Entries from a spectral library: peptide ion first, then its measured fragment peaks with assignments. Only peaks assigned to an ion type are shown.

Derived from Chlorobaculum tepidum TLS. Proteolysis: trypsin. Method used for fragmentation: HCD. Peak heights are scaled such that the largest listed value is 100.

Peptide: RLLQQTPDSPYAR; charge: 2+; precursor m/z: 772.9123
506.273 10 y4
593.304 96 y5
740.440 13 b6
764.398 45 prec-NH3^2
805.384 14 y7
935.494 21 b8-NH3
952.520 100 b8
1039.557 19 b9
1275.633 14 y11
1388.727 13 y12
Certainty: 99%

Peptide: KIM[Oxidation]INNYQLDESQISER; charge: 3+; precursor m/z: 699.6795
391.194 35 y3
502.305 19 b4
504.277 17 y4
719.368 41 y6
730.391 62 b6
848.410 41 y7
893.450 18 b7
963.437 100 y8
1021.516 24 b8
1076.522 79 y9
Certainty: 99%